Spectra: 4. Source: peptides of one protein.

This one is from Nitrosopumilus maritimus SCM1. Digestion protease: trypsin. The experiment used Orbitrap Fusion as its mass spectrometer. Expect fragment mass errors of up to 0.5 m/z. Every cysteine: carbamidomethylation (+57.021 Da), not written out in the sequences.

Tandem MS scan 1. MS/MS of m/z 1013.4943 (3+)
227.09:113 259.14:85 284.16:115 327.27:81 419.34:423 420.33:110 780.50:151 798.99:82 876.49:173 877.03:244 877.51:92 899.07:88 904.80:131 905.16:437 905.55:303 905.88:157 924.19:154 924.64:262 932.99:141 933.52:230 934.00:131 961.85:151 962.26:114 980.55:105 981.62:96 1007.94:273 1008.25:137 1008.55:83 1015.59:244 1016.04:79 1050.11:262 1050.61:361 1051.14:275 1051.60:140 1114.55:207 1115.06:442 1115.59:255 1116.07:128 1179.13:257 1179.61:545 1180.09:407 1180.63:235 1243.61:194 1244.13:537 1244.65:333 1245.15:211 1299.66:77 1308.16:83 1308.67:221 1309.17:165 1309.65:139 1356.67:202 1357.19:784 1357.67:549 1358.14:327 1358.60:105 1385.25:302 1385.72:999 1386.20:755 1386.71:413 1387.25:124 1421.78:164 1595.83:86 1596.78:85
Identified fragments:
* 419.34 = y3 +FPR
* 780.50 = y6 +FVD
* 980.55 = y8 +SI
* 1595.83 = y13
* 932.99 = y15^2+ +LR
* 1050.11 = y17^2+ +AY
* 1114.55 = y18^2+ +E
* 1179.13 = y19^2+ +E
* 1243.61 = y20^2+ +E
* 1308.16 = y21^2+ +E
* 1356.67 = y22^2+ +P
* 905.16 = y22^3+
* 1385.25 = y23^2+ +G
* 961.85 = y24^3+ +I
* 327.27 = b4
* 876.49 = y14^2+ or y7-NH3
* 924.19 = y15-H2O^2+ or y23^3+
* 420.33 = y3 isotope
* 1596.78 = y13 isotope
Best candidate: VGIGPEEEEAYLRPETCQSIFVDFPR
Reliability: high

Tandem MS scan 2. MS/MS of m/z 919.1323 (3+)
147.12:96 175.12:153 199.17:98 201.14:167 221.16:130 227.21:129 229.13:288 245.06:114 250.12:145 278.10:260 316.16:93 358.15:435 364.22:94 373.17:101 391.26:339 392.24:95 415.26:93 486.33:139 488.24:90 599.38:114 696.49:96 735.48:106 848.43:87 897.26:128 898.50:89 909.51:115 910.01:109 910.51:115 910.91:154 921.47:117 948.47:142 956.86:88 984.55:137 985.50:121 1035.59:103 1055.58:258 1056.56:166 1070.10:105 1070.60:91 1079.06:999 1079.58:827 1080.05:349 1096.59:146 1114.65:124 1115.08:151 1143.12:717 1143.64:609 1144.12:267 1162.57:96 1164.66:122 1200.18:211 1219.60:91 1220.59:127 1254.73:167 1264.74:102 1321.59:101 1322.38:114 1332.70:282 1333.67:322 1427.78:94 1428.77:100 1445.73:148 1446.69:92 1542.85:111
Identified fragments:
* 175.12 = y1 +R
* 488.24 = y4 +VTI
* 948.47 = y8
* 1162.57 = y10 +TL
* 1427.78 = y12 +HQ
* 1542.85 = y13 +D
* 921.47 = y16^2+ +VTV
* 956.86 = y17^2+ +A
* 1079.06 = y19^2+ +PF
* 1143.12 = y21^2+ +GA
* 1321.59 = y24^2+ +DEI
* 229.13 = b2 +LD
* 358.15 = b3 +E
* 599.38 = b6 +IGA
* 696.49 = b7 +P
* 1096.59 = b11-H2O
* 201.14 = a2
* 1114.65 = b11 or y20^2+
* 1428.77 = y12 isotope
Best candidate: LDEIGAPFAVTVDHQTLEDDTVTIR
Reliability: high

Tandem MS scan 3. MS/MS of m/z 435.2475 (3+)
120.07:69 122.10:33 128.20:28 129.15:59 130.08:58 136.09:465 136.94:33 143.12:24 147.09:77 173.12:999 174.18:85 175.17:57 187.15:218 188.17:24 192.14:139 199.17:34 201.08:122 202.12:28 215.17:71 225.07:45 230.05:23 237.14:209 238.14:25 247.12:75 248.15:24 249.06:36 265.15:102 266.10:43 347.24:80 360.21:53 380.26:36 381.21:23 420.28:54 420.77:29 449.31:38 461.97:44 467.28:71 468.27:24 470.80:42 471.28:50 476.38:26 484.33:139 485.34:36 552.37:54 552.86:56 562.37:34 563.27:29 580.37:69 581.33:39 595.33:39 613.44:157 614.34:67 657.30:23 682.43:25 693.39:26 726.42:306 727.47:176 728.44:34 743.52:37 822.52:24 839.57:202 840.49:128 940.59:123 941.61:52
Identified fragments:
* 147.09 = y1 +K
* 347.24 = y3 +SL
* 484.33 = y4 +H
* 613.44 = y5 +E
* 726.42 = y6 +L
* 839.57 = y7 +I
* 420.28 = y7^2+
* 940.59 = y8 +T
* 552.37 = y9^2+ +Y
* 201.08 = b2 +SL
* 129.15 = y1-H2O
* 467.28 = y4-NH3
* 173.12 = a2
* 237.14 = y6-H2O^3+ or y6-NH3^3+
* 136.09 = immonium Y
* 468.27 = y4-NH3 isotope
* 485.34 = y4 isotope
* 614.34 = y5 isotope
* 727.47 = y6 isotope
* 840.49 = y7 isotope
* 941.61 = y8 isotope
Best candidate: SLYTILEHSLK
Reliability: high

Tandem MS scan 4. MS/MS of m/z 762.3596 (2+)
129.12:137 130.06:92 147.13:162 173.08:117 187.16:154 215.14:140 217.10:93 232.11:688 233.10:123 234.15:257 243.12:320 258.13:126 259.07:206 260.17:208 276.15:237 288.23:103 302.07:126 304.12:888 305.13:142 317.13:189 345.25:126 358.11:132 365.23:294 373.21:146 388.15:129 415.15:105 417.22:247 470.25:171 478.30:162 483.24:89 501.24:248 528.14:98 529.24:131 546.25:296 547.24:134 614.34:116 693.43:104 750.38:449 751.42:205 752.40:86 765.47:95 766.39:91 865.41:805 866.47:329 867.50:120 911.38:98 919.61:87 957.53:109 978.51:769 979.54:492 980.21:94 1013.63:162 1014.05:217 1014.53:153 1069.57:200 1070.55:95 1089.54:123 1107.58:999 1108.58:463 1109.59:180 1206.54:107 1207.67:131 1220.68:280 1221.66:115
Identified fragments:
* 147.13 = y1 +K
* 234.15 = y2 +S
* 365.23 = y3 +M
* 478.30 = y4 +I
* 693.43 = y6 +SQ
* 750.38 = y7 +G
* 865.41 = y8 +D
* 978.51 = y9 +I
* 1107.58 = y10 +E
* 1220.68 = y11 +L
* 173.08 = b2 +DG
* 304.12 = b3 +M
* 417.22 = b4 +L
* 546.25 = b5 +E
* 129.12 = y1-H2O
* 217.10 = y2-NH3
* 1089.54 = y10-H2O
* 528.14 = b5-H2O
* 276.15 = a3
* 547.24 = b5 isotope
* 751.42 = y7 isotope
* 866.47 = y8 isotope
* 979.54 = y9 isotope
* 1108.58 = y10 isotope
* 1221.66 = y11 isotope
Best candidate: DGMLEIDGSQIMSK
Reliability: high

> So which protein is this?
glycine--tRNA ligase (Nmar_0063, A9A554).

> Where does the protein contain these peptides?
DGMLEIDGSQIMSK (56-69), VGIGPEEEEAYLRPETCQSIFVDFPR (148-173), SLYTILEHSLK (361-371), LDEIGAPFAVTVDHQTLEDDTVTIR (435-459).

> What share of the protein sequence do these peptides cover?
76 of 485 residues (16%).